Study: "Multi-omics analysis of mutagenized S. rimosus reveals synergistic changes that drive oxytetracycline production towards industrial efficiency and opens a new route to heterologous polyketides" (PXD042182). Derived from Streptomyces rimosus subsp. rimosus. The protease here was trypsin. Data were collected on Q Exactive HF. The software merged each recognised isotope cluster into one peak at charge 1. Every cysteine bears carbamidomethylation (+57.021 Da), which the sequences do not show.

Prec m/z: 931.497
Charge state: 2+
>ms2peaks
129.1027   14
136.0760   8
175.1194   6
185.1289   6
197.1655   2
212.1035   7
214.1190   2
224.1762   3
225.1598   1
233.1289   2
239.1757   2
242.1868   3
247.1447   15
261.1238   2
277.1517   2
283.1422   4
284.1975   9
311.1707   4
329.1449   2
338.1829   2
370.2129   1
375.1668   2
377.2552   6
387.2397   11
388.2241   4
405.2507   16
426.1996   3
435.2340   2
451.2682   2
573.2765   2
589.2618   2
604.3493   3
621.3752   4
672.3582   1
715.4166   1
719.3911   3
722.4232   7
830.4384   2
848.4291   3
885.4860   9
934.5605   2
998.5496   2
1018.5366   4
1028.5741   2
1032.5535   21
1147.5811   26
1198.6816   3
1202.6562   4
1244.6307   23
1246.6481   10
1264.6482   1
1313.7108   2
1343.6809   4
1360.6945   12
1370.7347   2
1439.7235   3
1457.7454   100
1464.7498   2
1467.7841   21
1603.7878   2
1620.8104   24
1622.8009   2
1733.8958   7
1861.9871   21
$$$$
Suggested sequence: KLYPNVDFYTGLIYR
Conf.: 0.99
Chemical formula: C90H132N20O23
Theoretical neutral mass: 1860.9774 Da
Bonds covered: 13 of 14
Protein: Citrate synthase (gltA2, A0ABY3Z882)
Residues: 362-376
Organism: Streptomyces rimosus
Residues the ladder does not order: G11-L12
Assignments: 175.1194: y1 +R, 338.1829: y2 +Y, 451.2682: y3 +I, 621.3752: y5 +GL, 722.4232: y6 +T, 885.4860: y7 +Y, 1032.5535: y8 +F, 1147.5811: y9 +D, 1246.6481: y10 +V, 1360.6945: y11 +N, 1457.7454: y12 +P, 1620.8104: y13 +Y, 1733.8958: y14 +L, 242.1868: b2 +KL, 405.2507: b3 +Y, 715.4166: b6 +PNV, 830.4384: b7 +D, 604.3493: y5-NH3, 1439.7235: y12-H2O, 1603.7878: y13-NH3, 224.1762: b2-H2O, 225.1598: b2-NH3, 387.2397: b3-H2O, 388.2241: b3-NH3, 377.2552: a3, 1861.9871: p, 212.1035: internal PN, 214.1190: internal NV, 233.1289: internal YP-CO, 261.1238: internal YP, 284.1975: internal GLI, 311.1707: internal PNV, 329.1449: internal NVD, 375.1668: internal YPN, 426.1996: internal PNVD, 136.0760: Y immonium